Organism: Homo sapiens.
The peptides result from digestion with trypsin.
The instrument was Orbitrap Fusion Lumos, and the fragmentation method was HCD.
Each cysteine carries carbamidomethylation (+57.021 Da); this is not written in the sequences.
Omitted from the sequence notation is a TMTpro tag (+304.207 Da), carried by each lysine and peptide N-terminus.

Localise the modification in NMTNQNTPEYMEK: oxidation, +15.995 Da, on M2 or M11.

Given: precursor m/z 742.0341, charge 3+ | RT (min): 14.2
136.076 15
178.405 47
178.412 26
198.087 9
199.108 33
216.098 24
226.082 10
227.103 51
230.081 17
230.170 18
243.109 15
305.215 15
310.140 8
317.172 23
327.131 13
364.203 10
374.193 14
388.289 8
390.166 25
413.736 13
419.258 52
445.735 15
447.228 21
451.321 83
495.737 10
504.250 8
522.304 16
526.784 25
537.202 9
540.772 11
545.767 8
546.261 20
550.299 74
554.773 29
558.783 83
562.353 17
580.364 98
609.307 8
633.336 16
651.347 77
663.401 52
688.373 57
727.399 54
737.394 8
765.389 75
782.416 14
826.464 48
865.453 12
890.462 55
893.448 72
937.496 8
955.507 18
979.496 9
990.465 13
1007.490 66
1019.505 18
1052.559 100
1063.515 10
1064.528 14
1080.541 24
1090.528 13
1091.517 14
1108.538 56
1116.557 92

Modification site M11, peptide NMTNQNTPEYM[+15.9949]EK. y6++ at 558.783, b3+ at 651.347 and y6+ at 1116.557 can be explained by M11 but not by M2.

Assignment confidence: confident, 99%
Peak identities: 451.32 (y1+); 580.36 (y2+); 727.40 (y3+); 364.20 (y3++); 890.46 (y4+); 445.74 (y4++); 1019.51 (y5+); 1116.56 (y6+); 558.78 (y6++); 609.31 (y7++); 419.26 (b1+); 550.30 (b2+); 651.35 (b3+); 765.39 (b4+); 893.45 (b5+); 1007.49 (b6+); 1108.54 (b7+); 562.35 (y2-H2O+); 663.40 (y3-CH4SO+); 826.46 (y4-CH4SO+); 413.74 (y4-CH4SO++); 955.51 (y5-CH4SO+); 1052.56 (y6-CH4SO+); 526.78 (y6-CH4SO++); 633.34 (b3-H2O+); 990.47 (b6-NH3+); 1090.53 (b7-H2O+); 1091.52 (b7-NH3+); 522.30 (a2+); 737.39 (a4+); 865.45 (a5+); 979.50 (a6+); 1080.54 (a7+); 198.09 (TN-H2O internal); 199.11 (TP internal); 216.10 (TN internal); 227.10 (PE internal); 243.11 (NQ internal); 390.17 (PEY internal); 537.20 (PEYM[+15.9949] internal); 136.08 (imm(Y)); 305.22 (cleaved tag)